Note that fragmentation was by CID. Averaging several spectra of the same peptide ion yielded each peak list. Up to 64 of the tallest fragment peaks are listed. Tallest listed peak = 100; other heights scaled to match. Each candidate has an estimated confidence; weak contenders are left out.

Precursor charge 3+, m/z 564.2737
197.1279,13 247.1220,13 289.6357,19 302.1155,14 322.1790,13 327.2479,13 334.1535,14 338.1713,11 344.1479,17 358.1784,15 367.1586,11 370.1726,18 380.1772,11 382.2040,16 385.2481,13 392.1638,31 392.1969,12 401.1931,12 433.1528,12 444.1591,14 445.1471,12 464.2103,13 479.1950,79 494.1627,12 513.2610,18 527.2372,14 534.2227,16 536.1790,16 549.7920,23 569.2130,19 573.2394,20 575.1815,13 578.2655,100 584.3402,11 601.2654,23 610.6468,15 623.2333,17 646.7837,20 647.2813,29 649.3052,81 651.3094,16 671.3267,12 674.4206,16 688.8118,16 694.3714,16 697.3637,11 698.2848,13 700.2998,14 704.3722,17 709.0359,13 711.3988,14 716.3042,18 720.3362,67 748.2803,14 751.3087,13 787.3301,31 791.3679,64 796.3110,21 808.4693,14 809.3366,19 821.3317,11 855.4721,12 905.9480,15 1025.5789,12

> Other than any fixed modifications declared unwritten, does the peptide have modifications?
Yes. Modification entry: carbamidomethylation on C16.

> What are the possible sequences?
ADVLDSDALAAAVSGC(cam)R
How sure: firm, 99%

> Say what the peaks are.
392.16 y3, 479.20 y4, 578.27 y5, 289.64 y5^2, 649.31 y6, 720.34 y7, 791.37 y8, 646.78 y13^2, 601.27 b6, 716.30 b7, 787.33 b8, 698.28 b7-H2O, 647.28 y13^2+i

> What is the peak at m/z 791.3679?
The identity of the m/z 791.3679 peak is y8: the last 8 residues (AAAVSGCR), charge 1+.

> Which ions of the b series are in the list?
b6, b7 and b8.